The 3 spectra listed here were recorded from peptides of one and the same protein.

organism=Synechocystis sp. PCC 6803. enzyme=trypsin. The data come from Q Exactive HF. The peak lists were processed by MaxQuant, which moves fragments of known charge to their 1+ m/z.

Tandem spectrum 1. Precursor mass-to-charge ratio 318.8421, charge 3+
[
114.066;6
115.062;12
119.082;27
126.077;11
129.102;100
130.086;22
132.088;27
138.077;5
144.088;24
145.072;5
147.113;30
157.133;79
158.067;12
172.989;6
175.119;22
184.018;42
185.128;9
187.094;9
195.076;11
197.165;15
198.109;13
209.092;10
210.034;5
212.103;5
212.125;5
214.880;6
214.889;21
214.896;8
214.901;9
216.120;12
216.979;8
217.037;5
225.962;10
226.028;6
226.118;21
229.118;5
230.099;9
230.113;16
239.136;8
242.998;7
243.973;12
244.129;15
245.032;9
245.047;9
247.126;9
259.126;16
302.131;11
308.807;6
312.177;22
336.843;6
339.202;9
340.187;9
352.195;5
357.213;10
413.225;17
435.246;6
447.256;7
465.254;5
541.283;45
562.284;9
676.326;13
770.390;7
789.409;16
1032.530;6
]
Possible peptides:
1. AITQQTHR - 99%
Matched peaks: 157.13 -> a2+, 175.12 -> y1+, 185.13 -> b2+, 198.11 -> y3-H2O++, 312.18 -> y2+, 413.23 -> y3+, 541.28 -> y4+, 770.39 -> y6+

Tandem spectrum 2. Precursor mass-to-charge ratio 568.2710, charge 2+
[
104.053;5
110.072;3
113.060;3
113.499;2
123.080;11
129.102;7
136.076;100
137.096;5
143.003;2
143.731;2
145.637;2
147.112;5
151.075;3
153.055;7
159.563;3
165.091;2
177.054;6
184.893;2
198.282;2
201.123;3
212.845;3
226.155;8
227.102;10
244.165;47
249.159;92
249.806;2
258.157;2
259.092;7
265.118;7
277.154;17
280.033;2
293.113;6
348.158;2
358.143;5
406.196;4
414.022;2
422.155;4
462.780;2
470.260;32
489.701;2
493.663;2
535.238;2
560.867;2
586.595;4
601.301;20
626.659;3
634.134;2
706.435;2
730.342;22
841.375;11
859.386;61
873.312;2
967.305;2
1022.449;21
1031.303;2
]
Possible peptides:
1. LYEEMPEPK - 99%
Matched peaks: 104.05 -> immonium M, 129.10 -> y1-H2O+, 136.08 -> immonium Y, 147.11 -> y1+, 226.16 -> y2-H2O+, 227.10 -> int PE, 244.17 -> y2+, 249.16 -> a2+, 259.09 -> int EE, 265.12 -> int YE-CO, 277.15 -> b2+, 293.11 -> int YE, 358.14 -> int EMP, 406.20 -> b3+, 422.16 -> int YEE, 470.26 -> y4+, 535.24 -> b4+, 601.30 -> y5+, 730.34 -> y6+, 841.38 -> y7-H2O+, 859.39 -> y7+, 1022.45 -> y8+

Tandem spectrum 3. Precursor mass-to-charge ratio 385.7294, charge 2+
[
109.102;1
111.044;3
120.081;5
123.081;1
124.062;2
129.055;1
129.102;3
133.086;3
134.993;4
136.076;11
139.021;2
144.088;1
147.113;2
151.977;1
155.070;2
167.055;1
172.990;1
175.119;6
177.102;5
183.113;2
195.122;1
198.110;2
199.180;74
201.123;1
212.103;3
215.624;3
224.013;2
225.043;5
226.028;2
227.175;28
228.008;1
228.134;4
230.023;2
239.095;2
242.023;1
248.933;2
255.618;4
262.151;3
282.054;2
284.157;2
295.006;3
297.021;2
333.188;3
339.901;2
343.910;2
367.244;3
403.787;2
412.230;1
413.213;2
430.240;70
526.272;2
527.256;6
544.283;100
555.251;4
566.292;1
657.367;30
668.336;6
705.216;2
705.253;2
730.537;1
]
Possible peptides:
1. ILNPASR - 99%
Matched peaks: 175.12 -> y1+, 199.18 -> a2+, 212.10 -> int NP, 215.62 -> y4++, 227.18 -> b2+, 228.13 -> int LN, 262.15 -> y2+, 333.19 -> y3+, 412.23 -> y4-H2O+, 413.21 -> y4-NH3+, 430.24 -> y4+, 526.27 -> y5-H2O+, 527.26 -> y5-NH3+, 544.28 -> y5+, 657.37 -> y6+

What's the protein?
NAD(P)H-quinone oxidoreductase subunit K 1 (ndhK1, P19050).

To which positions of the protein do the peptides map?
ILNPASR (19-25), LYEEMPEPK (111-119), AITQQTHR (185-192).

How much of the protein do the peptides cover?
24 of its 248 residues (10%).